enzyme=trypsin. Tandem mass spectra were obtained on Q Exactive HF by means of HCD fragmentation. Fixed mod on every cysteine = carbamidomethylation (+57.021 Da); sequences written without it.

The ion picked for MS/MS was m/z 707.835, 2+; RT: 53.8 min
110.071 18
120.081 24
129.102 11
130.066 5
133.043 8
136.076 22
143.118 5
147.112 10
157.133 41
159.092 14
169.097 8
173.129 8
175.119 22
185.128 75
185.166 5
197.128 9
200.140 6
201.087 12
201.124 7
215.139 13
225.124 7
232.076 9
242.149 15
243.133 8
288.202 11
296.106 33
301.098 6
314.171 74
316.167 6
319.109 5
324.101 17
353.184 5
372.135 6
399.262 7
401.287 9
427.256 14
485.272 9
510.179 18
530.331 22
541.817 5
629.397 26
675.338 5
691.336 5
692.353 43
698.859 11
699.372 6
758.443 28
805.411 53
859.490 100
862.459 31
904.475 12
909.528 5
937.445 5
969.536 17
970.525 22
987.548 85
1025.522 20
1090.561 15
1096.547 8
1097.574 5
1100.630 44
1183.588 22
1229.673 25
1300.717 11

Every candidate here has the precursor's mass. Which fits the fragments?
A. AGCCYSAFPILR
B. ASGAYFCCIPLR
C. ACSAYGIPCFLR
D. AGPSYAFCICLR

C, ACSAYGIPCFLR. Ion types: b and y; matched: 3 for A, 2 for B, 9 for C and 2 for D.

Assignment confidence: firm
Peak labels: 175.119 is y1 | 288.202 is y2 | 692.353 is y5 | 862.459 is y7 | 1025.522 is y8 | 1096.547 is y9 | 1183.588 is y10 | 232.076 is b2 | 319.109 is b3 | 301.098 is b3-H2O | 372.135 is b4-H2O | 120.081 is imm F | 133.043 is imm C(cam) | 136.076 is imm Y
Probably mixed in: LAELQTEVELLR, charge 2, m/z 707.40; its peaks: 185.128 is b2 | 314.171 is b3 | 401.287 is y3 | 427.256 is b4 | 530.331 is y4 | 629.397 is y5 | 758.443 is y6 | 859.490 is y7 | 987.548 is y8 | 1100.630 is y9 | 1229.673 is y10